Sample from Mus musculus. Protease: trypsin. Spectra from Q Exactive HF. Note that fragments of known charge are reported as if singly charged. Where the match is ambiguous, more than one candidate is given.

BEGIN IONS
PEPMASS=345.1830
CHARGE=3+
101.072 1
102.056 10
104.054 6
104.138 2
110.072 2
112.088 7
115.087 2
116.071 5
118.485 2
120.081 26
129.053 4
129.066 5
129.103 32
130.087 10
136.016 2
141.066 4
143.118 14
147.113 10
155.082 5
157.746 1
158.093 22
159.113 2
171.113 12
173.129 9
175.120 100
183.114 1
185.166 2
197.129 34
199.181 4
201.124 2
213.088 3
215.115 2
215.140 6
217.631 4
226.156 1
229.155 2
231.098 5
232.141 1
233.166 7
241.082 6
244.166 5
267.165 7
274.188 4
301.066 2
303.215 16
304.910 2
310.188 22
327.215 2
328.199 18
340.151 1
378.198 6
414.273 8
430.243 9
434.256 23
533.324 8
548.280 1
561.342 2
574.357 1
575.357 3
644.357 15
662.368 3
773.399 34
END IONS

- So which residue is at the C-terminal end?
  The residue is arginine (R).

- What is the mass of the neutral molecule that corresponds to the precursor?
  It is 1032.527 Da, since (m/z − 1.00728) × 3 gives that value.

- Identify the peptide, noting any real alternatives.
  ELEEVMKR [0.98]

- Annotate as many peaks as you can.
  102.056 is a1 | 104.054 is Imm-M | 112.088 is Imm-R-NH3 | 158.093 is y1-NH3 | 175.120 is y1 | 215.140 is a2 | 217.631 is y3++ | 267.165 is y4++ | 303.215 is y2 | 434.256 is y3 | 533.324 is y4 | 644.357 is y5-H2O | 662.368 is y5 | 773.399 is y6-H2O

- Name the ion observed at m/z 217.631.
  At m/z 217.631 the ion is y3++, which denotes the last 3 residues (MKR), charge 2+.

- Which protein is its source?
  Splicing regulatory glutamine/lysine-rich protein 1 (Srek1, Q8BZX4), residues 161 to 168.

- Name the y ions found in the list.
  y1, y2, y3, y4 and y5.